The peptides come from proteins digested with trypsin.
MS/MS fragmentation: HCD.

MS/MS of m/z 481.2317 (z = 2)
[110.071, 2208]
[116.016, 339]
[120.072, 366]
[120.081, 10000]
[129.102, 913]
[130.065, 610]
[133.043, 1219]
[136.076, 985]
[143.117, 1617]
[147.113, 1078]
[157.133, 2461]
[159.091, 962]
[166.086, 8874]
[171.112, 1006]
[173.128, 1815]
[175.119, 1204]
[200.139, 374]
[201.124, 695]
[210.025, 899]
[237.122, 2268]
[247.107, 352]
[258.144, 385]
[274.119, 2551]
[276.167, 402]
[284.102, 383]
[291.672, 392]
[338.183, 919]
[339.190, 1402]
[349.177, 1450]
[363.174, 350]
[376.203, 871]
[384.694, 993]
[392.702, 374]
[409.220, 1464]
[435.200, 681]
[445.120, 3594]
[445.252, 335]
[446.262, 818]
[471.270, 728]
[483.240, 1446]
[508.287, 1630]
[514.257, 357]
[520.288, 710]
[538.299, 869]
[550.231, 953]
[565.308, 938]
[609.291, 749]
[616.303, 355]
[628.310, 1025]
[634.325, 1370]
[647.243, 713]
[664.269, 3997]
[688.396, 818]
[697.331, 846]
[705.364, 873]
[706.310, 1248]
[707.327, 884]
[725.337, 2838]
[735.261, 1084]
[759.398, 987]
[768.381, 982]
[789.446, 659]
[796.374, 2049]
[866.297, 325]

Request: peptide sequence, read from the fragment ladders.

Precursor record: m/z 481.2317 | charge 2+ | neutral mass 960.449 Da.

b ladder, read from the N-terminal end, beginning with a proton (1.007):
b2 201.124: +200.117 = maybe L/I + S, or T + V; order not shown
b3 338.183: +137.059 = H
b4 409.220: +71.037 = A
b5 508.287: +99.067 = V
b6 565.308: +57.021 = G
b7 725.337: +160.029 = C(+57.02)
b8 796.374: +71.037 = A
Subtract the last b ion from the whole peptide (MH+, less water): 147.07 = F

From these steps alone: [200.117 Da]HAVGC(cam)AF.

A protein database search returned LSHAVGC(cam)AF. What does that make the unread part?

LS weighs 200.116, for the gap of 200.117.
Its calculated mass is 960.449 Da, and the precursor gives 960.449.

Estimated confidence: high, 99%
Labelled peaks:
166.086 y1
237.122 y2
201.124 b2
338.183 b3
409.220 b4
508.287 b5
565.308 b6
725.337 b7
363.174 b7++
796.374 b8
707.327 b7-H2O
173.128 a2
768.381 a8
143.117 internal AV-CO
171.112 internal AV
110.071 imm(H)
120.081 imm(F)
133.043 imm(C(cam))